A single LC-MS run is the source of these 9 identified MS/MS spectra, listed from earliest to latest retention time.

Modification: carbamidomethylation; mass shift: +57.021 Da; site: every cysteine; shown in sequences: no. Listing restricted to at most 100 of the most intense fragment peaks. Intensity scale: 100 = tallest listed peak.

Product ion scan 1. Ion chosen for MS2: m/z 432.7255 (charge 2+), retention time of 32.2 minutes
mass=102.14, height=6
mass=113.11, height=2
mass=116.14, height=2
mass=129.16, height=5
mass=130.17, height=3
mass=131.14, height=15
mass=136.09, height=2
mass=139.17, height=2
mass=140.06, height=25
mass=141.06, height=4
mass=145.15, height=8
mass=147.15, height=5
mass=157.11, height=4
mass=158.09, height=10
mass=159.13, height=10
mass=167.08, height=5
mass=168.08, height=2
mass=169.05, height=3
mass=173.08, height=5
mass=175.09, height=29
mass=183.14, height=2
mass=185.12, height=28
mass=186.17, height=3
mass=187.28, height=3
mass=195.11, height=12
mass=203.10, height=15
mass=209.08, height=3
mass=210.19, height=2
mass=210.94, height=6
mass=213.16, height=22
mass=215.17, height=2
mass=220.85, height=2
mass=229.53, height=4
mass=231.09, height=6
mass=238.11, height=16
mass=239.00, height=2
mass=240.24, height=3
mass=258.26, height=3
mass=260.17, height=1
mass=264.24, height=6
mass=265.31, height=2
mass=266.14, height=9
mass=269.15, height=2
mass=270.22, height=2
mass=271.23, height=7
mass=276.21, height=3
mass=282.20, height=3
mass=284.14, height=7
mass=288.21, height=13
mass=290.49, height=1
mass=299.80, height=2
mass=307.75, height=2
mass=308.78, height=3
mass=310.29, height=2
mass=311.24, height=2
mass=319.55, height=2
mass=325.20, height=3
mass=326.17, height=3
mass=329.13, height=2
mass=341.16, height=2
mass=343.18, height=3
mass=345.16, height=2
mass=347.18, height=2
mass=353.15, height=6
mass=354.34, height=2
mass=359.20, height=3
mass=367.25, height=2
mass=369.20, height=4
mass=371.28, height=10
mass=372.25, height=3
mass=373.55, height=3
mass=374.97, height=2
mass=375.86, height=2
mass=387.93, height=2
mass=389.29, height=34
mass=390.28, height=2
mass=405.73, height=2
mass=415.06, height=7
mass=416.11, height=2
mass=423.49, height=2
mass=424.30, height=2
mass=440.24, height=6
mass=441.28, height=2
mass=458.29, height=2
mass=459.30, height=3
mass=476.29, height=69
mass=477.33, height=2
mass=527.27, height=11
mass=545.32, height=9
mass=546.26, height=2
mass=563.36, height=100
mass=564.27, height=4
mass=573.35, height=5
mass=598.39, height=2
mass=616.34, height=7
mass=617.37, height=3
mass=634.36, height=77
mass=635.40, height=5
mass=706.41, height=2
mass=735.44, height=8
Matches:
- ETASSTLR | very strong
Elemental formula: C34H61N11O15; Calculated mass: 863.4349 Da; Neutral mass: 863.436 Da
Fragment matches: y5 at 563.36; y6 at 634.36; y4 at 476.29; y3 at 389.29; y1 at 175.09; b2-H2O at 213.16; a2 at 203.10; y2 at 288.21; y3-H2O or b4-H2O at 371.28; y1-NH3 at 158.09; y5-H2O at 545.32; y7 at 735.44; y2-NH3 at 271.23; b3-H2O at 284.14; y6-H2O at 616.34; a1 at 102.14; b2 at 231.09; y6 M+1 at 635.40; y1-H2O at 157.11; y5 M+1 at 564.27; y4 M+1 at 477.33; y3 M+1 at 390.28

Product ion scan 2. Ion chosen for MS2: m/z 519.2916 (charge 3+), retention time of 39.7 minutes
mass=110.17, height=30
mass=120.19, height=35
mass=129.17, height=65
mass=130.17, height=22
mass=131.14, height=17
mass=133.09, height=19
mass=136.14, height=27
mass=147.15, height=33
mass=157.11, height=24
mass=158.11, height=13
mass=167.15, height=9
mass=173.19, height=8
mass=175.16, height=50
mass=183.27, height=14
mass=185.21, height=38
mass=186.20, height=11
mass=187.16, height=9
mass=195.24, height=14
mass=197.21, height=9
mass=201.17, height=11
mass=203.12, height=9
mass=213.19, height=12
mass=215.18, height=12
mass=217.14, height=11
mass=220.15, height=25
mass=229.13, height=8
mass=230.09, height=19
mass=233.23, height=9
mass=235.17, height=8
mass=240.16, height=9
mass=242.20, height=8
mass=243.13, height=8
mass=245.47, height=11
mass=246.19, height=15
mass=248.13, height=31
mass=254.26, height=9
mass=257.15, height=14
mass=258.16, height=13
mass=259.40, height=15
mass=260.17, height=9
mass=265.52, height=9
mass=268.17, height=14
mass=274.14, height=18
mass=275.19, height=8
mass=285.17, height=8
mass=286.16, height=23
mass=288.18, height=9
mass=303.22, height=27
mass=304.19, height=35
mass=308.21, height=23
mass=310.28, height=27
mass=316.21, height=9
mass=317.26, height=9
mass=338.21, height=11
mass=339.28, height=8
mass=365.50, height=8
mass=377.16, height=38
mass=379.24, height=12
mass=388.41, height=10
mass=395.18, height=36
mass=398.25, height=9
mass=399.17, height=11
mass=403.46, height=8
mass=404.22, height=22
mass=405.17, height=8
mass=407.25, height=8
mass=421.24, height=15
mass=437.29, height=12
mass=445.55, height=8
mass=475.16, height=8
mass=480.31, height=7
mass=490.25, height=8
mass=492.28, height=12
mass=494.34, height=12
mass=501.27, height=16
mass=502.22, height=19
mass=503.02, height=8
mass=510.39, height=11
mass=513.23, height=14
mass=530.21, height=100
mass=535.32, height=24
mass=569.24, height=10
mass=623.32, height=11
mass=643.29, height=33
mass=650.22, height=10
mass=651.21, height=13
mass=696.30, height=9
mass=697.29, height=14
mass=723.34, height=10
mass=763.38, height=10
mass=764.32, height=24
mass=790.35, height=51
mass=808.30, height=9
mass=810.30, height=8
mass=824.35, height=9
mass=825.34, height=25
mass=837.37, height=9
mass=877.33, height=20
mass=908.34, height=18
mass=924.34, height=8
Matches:
- KVIGHLANGNLEYK | very strong
Elemental formula: C70H114N20O20; Calculated mass: 1554.8518 Da; Neutral mass: 1554.853 Da
Fragment matches: y1-H2O at 129.17; y1 at 147.15; immonium H at 110.17; y2 at 310.28; immonium Y at 136.14; b5 or y4-NH3 at 535.32; y8 at 908.34; y6 at 723.34; y7 at 837.37; b4 at 398.25

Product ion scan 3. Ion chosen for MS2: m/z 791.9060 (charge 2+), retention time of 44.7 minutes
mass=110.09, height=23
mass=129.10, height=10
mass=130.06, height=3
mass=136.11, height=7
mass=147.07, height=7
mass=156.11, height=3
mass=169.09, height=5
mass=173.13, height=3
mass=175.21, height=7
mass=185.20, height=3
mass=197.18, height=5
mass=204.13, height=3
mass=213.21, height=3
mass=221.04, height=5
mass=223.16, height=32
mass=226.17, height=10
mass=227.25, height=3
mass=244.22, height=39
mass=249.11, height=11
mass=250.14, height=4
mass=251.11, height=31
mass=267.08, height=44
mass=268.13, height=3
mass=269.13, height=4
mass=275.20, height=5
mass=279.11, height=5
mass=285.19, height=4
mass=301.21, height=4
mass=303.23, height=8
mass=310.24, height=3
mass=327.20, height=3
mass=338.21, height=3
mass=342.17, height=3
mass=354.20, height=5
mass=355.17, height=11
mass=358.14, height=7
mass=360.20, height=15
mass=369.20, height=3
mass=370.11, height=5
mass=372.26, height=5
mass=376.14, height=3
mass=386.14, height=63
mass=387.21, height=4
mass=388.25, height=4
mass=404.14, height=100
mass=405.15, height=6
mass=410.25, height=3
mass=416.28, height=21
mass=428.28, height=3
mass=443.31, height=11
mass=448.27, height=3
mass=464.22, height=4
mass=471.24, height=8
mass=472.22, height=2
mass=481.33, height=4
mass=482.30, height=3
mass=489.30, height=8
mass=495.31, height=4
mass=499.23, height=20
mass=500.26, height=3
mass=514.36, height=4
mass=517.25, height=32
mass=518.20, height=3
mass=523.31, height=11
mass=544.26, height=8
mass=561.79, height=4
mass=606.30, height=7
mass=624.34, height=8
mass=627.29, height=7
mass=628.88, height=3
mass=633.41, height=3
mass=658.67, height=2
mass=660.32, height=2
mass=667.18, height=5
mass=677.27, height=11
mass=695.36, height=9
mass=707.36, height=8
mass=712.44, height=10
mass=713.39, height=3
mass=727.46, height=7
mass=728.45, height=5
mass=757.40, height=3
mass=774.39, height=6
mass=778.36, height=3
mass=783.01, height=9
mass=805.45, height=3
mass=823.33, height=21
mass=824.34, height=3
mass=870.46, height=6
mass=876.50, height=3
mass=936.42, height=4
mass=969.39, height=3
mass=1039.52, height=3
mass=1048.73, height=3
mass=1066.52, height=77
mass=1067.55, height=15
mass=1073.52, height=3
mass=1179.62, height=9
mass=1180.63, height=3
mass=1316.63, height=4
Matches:
- EHHIPVYYTAQPK | very strong
Elemental formula: C74H107N19O20; Calculated mass: 1581.7940 Da; Neutral mass: 1581.797 Da
Fragment matches: b3 at 404.14; y9 at 1066.52; b3-H2O at 386.14; b2 at 267.08; y2 at 244.22; b4 at 517.25; immonium H at 110.09; b4-H2O at 499.23; y9 M+1 at 1067.55; y4 at 443.31; y3-NH3 at 355.17; b2-H2O at 249.11; y2-H2O at 226.17; y1-H2O at 129.10; b6-H2O at 695.36; y10 at 1179.62; prec-H2O++ at 783.01; a4 at 489.30; y6 at 707.36; y5 at 544.26; y1 at 147.07; immonium Y at 136.11; b3 M+1 at 405.15; y7 at 870.46; y3 at 372.26; b3-H2O M+1 at 387.21; y11 at 1316.63; y10 M+1 at 1180.63; b4 M+1 at 518.20; b6 at 713.39; y8 at 969.39; a3 at 376.14; b7 at 876.50; b8 at 1039.52

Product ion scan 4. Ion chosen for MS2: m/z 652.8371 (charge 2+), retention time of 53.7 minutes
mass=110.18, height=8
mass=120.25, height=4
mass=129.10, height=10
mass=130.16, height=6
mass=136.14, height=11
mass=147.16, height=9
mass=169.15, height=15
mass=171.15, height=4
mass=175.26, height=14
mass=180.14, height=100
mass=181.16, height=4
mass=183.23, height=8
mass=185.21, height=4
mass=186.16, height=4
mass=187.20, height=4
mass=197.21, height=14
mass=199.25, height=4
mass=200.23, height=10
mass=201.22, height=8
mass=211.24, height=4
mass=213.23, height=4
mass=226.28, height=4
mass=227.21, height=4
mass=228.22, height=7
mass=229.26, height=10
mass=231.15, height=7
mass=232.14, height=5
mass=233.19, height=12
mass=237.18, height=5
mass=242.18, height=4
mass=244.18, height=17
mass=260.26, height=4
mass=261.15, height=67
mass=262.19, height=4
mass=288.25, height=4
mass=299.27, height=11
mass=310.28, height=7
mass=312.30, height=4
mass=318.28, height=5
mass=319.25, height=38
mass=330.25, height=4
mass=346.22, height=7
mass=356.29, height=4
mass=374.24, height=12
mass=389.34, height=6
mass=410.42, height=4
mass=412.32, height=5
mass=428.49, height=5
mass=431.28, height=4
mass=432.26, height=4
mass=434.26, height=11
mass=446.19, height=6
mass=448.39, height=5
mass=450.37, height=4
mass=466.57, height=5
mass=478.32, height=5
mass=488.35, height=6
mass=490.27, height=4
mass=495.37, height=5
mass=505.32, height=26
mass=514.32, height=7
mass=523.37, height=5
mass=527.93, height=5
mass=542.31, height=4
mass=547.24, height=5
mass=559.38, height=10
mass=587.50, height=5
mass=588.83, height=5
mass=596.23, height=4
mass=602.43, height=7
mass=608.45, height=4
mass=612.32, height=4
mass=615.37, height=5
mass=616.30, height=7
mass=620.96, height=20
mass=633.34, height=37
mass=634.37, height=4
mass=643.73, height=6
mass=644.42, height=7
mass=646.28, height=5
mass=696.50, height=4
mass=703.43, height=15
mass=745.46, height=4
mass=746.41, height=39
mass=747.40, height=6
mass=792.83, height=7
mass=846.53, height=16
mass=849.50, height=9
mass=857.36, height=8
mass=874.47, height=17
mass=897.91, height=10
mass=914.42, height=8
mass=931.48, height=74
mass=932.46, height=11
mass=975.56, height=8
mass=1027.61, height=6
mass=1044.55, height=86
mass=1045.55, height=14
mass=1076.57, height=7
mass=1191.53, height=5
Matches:
- LM(ox)LGQLQADSGR | very strong
Elemental formula: C53H93N17O19S; Calculated mass: 1303.6554 Da; Neutral mass: 1303.660 Da
Fragment matches: y10 at 1044.55; y9 at 931.48; b2 at 261.15; y7 at 746.41; y3 at 319.25; y6 at 633.34; y5 at 505.32; b2-NH3 at 244.18; y8 at 874.47; y1 at 175.26; y10 M+1 at 1045.55; b3 at 374.24; a2 at 233.19; y9 M+1 at 932.46; y4 at 434.26; b5 at 559.38; y8-NH3 at 857.36; y9-NH3 at 914.42; y6-NH3 at 616.30; a3 at 346.22; y10-NH3 at 1027.61; y7 M+1 at 747.40; y6-H2O at 615.37; y2 at 232.14; y11 at 1191.53; b4 at 431.28; b5-NH3 at 542.31; b3-H2O at 356.29; y6 M+1 at 634.37

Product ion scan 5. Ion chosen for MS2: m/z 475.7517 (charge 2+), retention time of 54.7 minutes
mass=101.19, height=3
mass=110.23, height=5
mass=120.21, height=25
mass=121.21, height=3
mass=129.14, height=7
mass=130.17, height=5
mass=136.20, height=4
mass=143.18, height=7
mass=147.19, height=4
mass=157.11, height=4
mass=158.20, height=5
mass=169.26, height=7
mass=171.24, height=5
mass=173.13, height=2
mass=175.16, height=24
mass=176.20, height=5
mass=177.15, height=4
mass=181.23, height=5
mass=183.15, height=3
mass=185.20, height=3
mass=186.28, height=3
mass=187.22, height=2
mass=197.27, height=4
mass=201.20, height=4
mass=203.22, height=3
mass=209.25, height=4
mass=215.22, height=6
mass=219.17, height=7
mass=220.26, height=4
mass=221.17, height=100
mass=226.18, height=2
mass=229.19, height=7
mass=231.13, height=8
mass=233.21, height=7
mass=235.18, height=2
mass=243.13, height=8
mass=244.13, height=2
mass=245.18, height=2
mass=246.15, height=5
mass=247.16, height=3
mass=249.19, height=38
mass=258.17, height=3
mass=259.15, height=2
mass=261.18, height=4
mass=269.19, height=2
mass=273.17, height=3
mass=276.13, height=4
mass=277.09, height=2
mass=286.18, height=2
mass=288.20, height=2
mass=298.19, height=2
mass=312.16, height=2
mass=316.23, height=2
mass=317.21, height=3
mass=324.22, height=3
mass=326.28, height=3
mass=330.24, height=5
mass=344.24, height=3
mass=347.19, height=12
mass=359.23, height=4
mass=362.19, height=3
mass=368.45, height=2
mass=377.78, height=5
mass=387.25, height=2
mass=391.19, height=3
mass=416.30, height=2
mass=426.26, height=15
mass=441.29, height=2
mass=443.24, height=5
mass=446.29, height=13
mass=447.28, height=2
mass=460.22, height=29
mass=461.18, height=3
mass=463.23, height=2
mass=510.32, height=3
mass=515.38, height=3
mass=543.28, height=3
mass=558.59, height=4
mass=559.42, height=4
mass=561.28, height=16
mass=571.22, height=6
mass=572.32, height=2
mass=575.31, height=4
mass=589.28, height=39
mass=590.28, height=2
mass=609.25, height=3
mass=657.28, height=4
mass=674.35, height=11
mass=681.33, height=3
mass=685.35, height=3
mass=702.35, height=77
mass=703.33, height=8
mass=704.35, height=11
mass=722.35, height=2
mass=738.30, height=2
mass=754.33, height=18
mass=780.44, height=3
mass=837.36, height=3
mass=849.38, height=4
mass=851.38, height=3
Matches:
- TFLELGDR | very strong
Elemental formula: C42H67N11O14; Calculated mass: 949.4869 Da; Protein: Putative virion structural protein 6 (SPN3US_0062, G5DEF5); Neutral mass: 949.489 Da
Fragment matches: a2 at 221.17; y6 at 702.35; y5 at 589.28; b2 at 249.19; y4 at 460.22; immonium F at 120.21; y1 at 175.16; y3 at 347.19; y6 M+1 at 703.33; b2-H2O at 231.13; y4-NH3 at 443.24; y1-H2O at 157.11; b3 at 362.19; b3-H2O at 344.24; y2-NH3 at 273.17; y6-NH3 at 685.35; y4 M+1 at 461.18; y5 M+1 at 590.28

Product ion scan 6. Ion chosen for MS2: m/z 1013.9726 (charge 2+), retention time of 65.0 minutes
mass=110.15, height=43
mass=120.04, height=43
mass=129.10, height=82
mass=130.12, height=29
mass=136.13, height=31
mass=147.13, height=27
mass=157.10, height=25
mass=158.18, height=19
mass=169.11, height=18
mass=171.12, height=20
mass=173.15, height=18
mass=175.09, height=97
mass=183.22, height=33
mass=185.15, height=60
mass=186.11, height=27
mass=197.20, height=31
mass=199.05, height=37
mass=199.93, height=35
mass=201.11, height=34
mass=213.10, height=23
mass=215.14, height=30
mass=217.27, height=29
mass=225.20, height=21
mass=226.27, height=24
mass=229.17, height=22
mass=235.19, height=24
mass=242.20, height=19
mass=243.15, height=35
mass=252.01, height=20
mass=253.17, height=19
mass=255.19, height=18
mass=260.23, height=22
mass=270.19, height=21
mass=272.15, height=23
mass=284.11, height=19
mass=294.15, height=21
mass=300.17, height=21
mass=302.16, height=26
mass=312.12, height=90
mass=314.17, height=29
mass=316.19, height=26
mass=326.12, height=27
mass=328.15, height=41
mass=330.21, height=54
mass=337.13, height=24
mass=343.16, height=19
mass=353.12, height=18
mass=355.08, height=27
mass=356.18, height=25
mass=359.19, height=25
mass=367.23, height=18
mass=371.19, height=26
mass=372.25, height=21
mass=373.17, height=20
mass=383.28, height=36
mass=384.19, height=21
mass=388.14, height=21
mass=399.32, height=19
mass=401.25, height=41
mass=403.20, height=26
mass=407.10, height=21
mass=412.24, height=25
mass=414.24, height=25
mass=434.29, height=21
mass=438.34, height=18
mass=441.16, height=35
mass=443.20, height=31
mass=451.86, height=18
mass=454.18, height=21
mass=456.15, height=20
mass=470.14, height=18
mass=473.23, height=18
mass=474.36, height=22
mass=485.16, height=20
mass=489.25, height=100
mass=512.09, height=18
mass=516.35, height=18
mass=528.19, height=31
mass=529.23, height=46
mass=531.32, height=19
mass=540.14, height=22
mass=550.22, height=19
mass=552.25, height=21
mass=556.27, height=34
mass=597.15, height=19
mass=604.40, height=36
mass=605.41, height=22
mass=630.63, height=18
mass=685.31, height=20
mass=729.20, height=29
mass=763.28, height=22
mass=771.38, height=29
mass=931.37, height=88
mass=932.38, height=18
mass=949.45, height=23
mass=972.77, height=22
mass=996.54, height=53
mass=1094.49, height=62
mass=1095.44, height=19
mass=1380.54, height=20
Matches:
- ESLAVFGNDYPTEDGTGVR | very strong
Elemental formula: C87H131N23O33; Calculated mass: 2025.9280 Da; Neutral mass: 2025.931 Da
Fragment matches: y5 at 489.25; y1 at 175.09; b3-H2O at 312.12; y9 at 931.37; y10 at 1094.49; b3 at 330.21; immonium F at 120.04; b4 at 401.25; b2-H2O at 199.05; b4-H2O at 383.28; y6 at 604.40; immonium Y at 136.13; y3-NH3 at 314.17; a3 at 302.16; y4-H2O at 414.24; y1-H2O at 157.10; y18++ at 949.45; y13 at 1380.54; y10 M+1 at 1095.44; y9 M+1 at 932.38

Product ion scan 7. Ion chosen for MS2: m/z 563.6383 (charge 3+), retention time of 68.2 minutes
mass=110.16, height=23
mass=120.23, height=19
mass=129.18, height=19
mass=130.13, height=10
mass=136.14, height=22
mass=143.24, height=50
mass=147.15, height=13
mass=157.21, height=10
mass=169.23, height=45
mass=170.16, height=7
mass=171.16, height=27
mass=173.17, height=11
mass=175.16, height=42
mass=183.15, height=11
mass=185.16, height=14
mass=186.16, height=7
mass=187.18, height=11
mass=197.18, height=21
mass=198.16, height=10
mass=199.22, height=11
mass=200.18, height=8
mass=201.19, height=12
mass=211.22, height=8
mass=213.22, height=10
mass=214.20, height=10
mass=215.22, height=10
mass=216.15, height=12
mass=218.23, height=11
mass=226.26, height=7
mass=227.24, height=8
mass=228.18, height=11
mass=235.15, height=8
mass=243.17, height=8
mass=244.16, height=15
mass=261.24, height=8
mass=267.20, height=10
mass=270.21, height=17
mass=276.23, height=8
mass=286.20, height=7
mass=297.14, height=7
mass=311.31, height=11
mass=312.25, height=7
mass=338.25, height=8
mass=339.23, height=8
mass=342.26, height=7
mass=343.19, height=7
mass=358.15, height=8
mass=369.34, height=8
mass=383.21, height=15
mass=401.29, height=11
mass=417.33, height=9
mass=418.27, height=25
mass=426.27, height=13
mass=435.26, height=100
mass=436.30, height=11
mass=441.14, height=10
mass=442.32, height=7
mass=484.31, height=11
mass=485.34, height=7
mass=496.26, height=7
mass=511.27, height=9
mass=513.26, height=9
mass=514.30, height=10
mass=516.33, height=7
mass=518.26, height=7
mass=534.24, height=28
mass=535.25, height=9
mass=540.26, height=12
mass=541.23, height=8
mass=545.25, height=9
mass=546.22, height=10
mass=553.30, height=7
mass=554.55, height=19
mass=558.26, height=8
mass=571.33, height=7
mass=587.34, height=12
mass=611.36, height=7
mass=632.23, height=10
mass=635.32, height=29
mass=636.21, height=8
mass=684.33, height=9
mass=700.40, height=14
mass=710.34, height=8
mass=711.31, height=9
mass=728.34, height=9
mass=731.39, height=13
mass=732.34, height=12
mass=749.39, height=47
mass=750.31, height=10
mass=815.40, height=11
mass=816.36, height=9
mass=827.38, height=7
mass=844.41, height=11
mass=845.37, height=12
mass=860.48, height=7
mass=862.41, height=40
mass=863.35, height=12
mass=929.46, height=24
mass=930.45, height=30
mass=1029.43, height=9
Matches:
- GIVNENTVLNTVPYR | very strong
Elemental formula: C74H121N21O24; Calculated mass: 1687.8893 Da; Neutral mass: 1687.893 Da
Fragment matches: y3 at 435.26; a2 at 143.24; y6 at 749.39; y1 at 175.16; y7 at 862.41; y5 at 635.32; y4 at 534.24; b2 at 171.16; immonium Y at 136.14; b3 at 270.21; y6-H2O at 731.39; y7 M+1 at 863.35; y3 M+1 at 436.30; y6 M+1 at 750.31; y4 M+1 at 535.25; b5 at 513.26; b7 at 728.34; y2 at 338.25; y12++ or b7-H2O at 710.34; y5 M+1 at 636.21; b5-NH3 at 496.26; b8 at 827.38; y4-H2O at 516.33

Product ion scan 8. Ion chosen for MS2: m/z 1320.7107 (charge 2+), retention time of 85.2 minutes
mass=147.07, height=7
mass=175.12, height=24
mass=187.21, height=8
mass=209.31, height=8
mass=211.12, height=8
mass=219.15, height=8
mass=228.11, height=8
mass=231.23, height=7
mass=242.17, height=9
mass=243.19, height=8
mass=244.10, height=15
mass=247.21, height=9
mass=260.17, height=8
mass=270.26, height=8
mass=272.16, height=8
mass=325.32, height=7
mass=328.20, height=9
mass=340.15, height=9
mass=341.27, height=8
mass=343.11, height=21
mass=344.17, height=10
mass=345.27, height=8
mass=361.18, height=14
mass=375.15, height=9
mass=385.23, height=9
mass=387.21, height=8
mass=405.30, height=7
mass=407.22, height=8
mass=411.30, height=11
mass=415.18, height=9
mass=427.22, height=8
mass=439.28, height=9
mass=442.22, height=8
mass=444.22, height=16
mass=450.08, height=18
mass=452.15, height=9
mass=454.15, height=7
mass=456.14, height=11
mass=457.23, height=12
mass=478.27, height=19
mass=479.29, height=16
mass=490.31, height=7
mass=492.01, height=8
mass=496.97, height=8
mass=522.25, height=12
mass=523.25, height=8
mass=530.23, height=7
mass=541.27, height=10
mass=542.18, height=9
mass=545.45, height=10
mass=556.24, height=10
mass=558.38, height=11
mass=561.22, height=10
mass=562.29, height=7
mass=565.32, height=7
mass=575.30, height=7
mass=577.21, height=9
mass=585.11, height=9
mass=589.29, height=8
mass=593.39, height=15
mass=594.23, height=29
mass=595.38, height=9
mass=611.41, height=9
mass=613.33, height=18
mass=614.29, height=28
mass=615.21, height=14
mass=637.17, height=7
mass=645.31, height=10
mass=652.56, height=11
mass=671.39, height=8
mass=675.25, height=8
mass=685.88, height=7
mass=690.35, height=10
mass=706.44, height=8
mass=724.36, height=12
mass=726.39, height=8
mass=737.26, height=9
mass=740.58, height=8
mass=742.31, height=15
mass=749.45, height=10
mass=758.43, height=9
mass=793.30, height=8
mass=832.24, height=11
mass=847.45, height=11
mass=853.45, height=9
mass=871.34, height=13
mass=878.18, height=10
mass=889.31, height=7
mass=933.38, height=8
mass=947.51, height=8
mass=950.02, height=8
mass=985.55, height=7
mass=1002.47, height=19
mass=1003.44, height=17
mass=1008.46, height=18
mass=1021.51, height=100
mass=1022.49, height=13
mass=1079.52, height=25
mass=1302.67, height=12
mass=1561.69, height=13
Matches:
- TILETLAEHAPLQSDPHELTAVVR | very strong
Elemental formula: C116H190N32O38; Calculated mass: 2639.3919 Da; Neutral mass: 2639.407 Da
Fragment matches: y9 at 1021.51; b10 at 1079.52; y1 at 175.12; b9 at 1008.46; y4 at 444.22; b7 at 742.31; y14 at 1561.69; b8 at 871.34; y9 M+1 at 1022.49; b4 at 457.23; b7-H2O at 724.36; b5 at 558.38; b12++ at 645.31; b8-H2O at 853.45; b3 at 328.20; b4-H2O at 439.28; b6 at 671.39; y4-NH3 at 427.22; y17++ at 950.02; a2 at 187.21; y18++ at 985.55; a5 at 530.23

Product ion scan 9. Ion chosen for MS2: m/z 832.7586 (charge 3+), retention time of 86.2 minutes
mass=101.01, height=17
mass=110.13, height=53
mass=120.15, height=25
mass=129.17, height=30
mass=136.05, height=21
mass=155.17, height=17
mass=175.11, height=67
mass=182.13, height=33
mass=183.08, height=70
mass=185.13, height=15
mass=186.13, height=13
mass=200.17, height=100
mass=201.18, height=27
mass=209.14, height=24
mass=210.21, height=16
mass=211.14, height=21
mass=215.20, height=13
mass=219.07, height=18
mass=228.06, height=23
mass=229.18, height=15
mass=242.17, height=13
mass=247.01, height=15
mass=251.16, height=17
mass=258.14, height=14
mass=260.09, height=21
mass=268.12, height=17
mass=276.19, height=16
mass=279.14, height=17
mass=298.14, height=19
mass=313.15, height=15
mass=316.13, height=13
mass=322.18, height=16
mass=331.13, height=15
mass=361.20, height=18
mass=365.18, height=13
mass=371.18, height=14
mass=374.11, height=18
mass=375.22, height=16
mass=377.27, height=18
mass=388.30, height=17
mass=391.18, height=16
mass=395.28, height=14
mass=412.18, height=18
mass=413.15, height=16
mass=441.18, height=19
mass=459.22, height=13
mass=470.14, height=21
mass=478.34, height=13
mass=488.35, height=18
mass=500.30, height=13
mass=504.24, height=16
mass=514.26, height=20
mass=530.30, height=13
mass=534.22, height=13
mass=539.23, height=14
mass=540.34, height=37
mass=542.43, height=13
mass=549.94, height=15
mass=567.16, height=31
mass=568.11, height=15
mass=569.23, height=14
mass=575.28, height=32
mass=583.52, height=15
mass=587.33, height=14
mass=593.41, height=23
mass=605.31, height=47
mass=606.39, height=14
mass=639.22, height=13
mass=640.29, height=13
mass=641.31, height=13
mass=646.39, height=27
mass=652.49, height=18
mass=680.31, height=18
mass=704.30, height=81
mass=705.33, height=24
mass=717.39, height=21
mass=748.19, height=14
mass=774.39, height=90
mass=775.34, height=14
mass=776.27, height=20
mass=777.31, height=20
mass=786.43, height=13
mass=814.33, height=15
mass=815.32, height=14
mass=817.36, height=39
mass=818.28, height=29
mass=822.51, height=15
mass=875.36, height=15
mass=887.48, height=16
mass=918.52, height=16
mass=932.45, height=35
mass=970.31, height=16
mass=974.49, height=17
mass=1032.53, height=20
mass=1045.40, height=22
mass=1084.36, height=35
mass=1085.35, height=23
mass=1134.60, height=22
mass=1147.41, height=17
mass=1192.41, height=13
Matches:
- FVQPNTQVYDLGCSLGAATLSVR | very strong
Elemental formula: C109H174N30O35S; Calculated mass: 2495.2479 Da; Neutral mass: 2495.254 Da
Fragment matches: y8 at 774.39; y1 at 175.11; y5 at 575.28; y6 at 646.39; y11 at 1134.60; immonium Y at 136.05; y7 at 717.39; y3 at 361.20; y10 at 974.49; y9 at 887.48; y8 M+1 at 775.34

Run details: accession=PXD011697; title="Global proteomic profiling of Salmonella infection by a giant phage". In terms of species, the sample is from Salmonella phage SPN3US. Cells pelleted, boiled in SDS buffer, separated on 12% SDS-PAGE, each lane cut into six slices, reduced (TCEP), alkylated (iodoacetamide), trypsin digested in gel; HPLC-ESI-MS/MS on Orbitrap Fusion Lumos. Sample conditions: material: cells; medium: M9CA medium with glucose. Proteins were digested with trypsin. Spectra from Orbitrap Fusion Lumos. MS2 resolution: low (0.5 m/z tolerance).